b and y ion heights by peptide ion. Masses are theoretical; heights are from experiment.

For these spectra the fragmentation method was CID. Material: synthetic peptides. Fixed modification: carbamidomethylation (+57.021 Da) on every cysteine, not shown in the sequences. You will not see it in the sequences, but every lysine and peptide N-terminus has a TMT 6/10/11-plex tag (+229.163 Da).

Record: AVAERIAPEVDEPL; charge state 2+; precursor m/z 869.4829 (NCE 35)
  301.207[26] b1
  400.276[26] b2
  471.313[26] b3
  569.809[65] y10(2+)
  572.293[13] y5
  583.840[130] b9(2+)
  600.355[13] b4
  633.374[65] b10(2+)
  634.330[26] y11(2+)
  756.457[1000] b5
  798.388[65] y7
  940.578[130] b7
  1138.610[13] y10
  1166.673[13] b9
  1267.653[13] y11
  1380.768[13] b11
  1509.811[26] b12

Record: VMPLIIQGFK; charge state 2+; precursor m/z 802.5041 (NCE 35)
  329.239[430] b1
  376.276[330] y1
  460.279[560] b2
  523.344[80] y2
  524.342[60] y7(2+)
  557.332[40] b3
  572.868[10] y8(2+)
  580.366[340] y3
  638.388[60] y9(2+)
  670.416[230] b4
  708.424[290] y4
  783.500[330] b5
  821.508[390] y5
  896.584[200] b6
  934.592[170] y6
  1024.643[140] b7
  1047.676[50] y7
  1081.664[50] b8
  1144.729[1000] y8
  1228.733[140] b9
  1275.770[390] y9

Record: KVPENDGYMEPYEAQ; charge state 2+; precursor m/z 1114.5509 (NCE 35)
  347.156[10] y3
  587.428[200] b1
  599.845[30] b7(2+)
  607.272[360] y5
  681.377[70] b8(2+)
  686.497[290] b2
  736.315[30] y6
  746.897[150] b9(2+)
  811.418[840] b10(2+)
  859.945[170] b11(2+)
  867.355[20] y7
  912.592[120] b4
  941.477[310] b12(2+)
  1005.998[910] b13(2+)
  1026.635[90] b5
  1041.516[1000] b14(2+)
  1087.440[130] y9
  1141.662[620] b6
  1198.683[40] b7
  1316.510[20] y11
  1361.747[130] b8
  1492.787[190] b9
  1542.605[100] y13
  1621.830[680] b10
  1641.674[30] y14
  1881.946[10] b12

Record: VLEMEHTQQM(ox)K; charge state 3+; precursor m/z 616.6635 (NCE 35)
  326.189[59] y3(2+)
  329.239[118] b1
  376.276[412] y1
  440.742[235] y5(2+)
  442.323[59] b2
  484.757[1000] b6(2+)
  523.311[412] y2
  571.365[353] b3
  573.792[59] y7(2+)
  599.310[882] b8(2+)
  639.313[177] y8(2+)
  651.370[529] y3
  702.406[118] b4
  703.834[59] y9(2+)
  736.857[177] b10(2+)
  760.376[118] y10(2+)
  779.428[353] y4
  831.448[706] b5
  880.476[294] y5
  968.507[353] b6
  1069.555[59] b7

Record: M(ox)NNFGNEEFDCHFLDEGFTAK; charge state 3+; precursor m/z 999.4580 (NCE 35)
  376.276[316] y1
  377.206[53] b1
  447.313[211] y2
  548.361[421] y3
  605.291[53] b3
  695.429[211] y4
  697.369[158] y10(2+)
  752.360[1000] b4
  777.385[631] y11(2+)
  809.381[53] b5
  834.898[211] y12(2+)
  870.851[421] b12(2+)
  881.493[895] y6
  908.432[316] y13(2+)
  923.424[105] b6
  944.385[684] b13(2+)
  972.954[579] y14(2+)
  1037.475[53] y15(2+)
  1052.467[158] b7
  1058.441[1000] b15(2+)
  1109.604[737] y8
  1123.007[631] y17(2+)
  1151.473[158] b17(2+)
  1181.509[211] b8
  1196.541[105] y18(2+)
  1225.007[263] b18(2+)
  1253.563[105] y19(2+)
  1256.672[474] y9
  1275.531[105] b19(2+)
  1310.584[316] y20(2+)
  1328.578[158] b9
  1393.731[53] y10
  1443.605[474] b10
  1603.635[158] b11

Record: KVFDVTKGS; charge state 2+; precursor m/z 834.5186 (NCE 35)
  474.800[20] b4(2+)
  520.329[50] y3
  587.428[190] b1
  621.377[80] y4
  686.497[100] b2
  720.445[490] y5
  753.487[270] b7(2+)
  781.997[1000] b8(2+)
  948.592[660] b4
  982.541[100] y7
  1047.660[80] b5
  1081.609[170] y8
  1148.708[50] b6